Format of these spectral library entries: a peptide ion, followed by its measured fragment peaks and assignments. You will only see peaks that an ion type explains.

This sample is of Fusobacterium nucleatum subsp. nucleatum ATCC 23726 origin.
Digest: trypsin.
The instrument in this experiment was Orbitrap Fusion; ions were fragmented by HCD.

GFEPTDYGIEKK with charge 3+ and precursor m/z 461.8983
(129.1025, 0.415) = y1-H2O
(130.0865, 0.128) = y1-NH3
(136.0759, 0.318) = imm Y
(143.1181, 0.067) = internal GI-CO
(147.1131, 0.218) = y1
(171.1132, 0.146) = internal GI
(177.1026, 1.000) = a2
(205.0977, 0.182) = b2
(215.1396, 0.076) = internal IE-CO
(217.0825, 0.076) = internal TD
(243.1346, 0.096) = internal IE
(251.1034, 0.309) = internal DY-CO
(275.2086, 0.192) = y2
(279.0985, 0.089) = internal DY
(300.1563, 0.122) = internal GIE
(314.1357, 0.094) = internal PTD
(336.1199, 0.068) = internal DYG
(386.2412, 0.100) = y3-H2O
(404.2515, 0.098) = y3
(574.3577, 0.175) = y5
(737.4217, 0.193) = y6
(852.4486, 0.111) = y7
(953.4956, 0.144) = y8
Estimated confidence: secure, 99%

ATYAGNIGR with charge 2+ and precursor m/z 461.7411
(136.0759, 1.000) = imm Y
(145.0974, 0.180) = a2
(158.0927, 0.080) = y1-NH3
(173.0924, 0.096) = b2
(175.1193, 0.270) = y1
(207.1133, 0.150) = internal YA-CO
(232.1410, 0.057) = y2
(235.1083, 0.066) = internal YA
(243.1096, 0.097) = internal AGN
(318.1457, 0.096) = b3-H2O
(328.1989, 0.094) = y3-NH3
(516.2900, 0.604) = y5
(587.3275, 0.764) = y6
(750.3907, 0.378) = y7
Estimated confidence: secure, 99%